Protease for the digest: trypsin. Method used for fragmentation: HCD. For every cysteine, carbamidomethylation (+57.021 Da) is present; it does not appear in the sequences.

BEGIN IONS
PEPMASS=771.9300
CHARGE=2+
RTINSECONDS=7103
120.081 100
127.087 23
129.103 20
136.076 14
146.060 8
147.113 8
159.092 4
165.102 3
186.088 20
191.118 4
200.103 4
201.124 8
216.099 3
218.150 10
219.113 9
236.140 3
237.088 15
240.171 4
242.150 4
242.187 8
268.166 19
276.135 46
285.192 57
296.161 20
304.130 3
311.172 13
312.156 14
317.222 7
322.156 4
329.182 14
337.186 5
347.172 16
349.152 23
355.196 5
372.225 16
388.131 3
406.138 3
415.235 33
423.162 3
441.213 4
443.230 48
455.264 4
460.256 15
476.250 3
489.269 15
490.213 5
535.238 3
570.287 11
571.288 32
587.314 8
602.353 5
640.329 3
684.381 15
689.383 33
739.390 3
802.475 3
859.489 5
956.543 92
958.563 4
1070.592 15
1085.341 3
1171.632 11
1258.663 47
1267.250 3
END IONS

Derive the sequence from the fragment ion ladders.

The precursor sits at m/z 771.9300 with charge 2+, so the neutral mass is 1541.845 Da.

Start at 19.018 (water plus a proton) and follow the y series from the C-terminus:
y1 147.113: +128.095 = K
y2 218.150: +71.037 = A
y3 317.222: +99.072 = V
y5 489.269: +172.047 = tentatively D + G, order unknown
y6 602.353: +113.084 = L/I
y7 689.383: +87.030 = S
y8 802.475: +113.092 = L/I
y9 859.489: +57.014 = G
y10 956.543: +97.054 = P
y11 1070.592: +114.049 = N
y12 1171.632: +101.040 = T
y13 1258.663: +87.031 = S
Difference between MH+ and the last y ion: 284.19 = tentatively K + R, order unknown

Reading the b ions from the N-terminus, with a proton (1.007) as the start:
b2 285.192: +284.185 = tentatively K + R, order unknown
b3 372.225: +87.033 = S
b5 587.314: +215.089 = tentatively N + T, or Q + S, order unknown

The steps fix {284.185}STNPGLSL{172.047}VAK, where a mass stands for residues that they leave open. I and L are not distinguished.

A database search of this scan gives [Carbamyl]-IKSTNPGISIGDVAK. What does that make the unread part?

[Carbamyl]-IK accounts for the 284.185 gap (calc. 284.185).
GD accounts for the 172.047 gap (calc. 172.048).
Total: 1541.841 Da calculated, 1541.845 Da from the precursor.

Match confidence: fairly confident
Interpreted peaks:
mz,ion
956.54,y10
285.19,b2
1258.66,y13
689.38,y7
129.10,a1
268.17,b2-NH3
372.23,b3
489.27,y5
1070.59,y11
1171.63,y12
570.29,b5-NH3
218.15,y2
147.11,y1
201.12,y2-NH3
587.31,b5
317.22,y3
859.49,y9
602.35,y6
355.20,b3-NH3
455.26,b4-H2O
802.48,y8
216.10,internal TN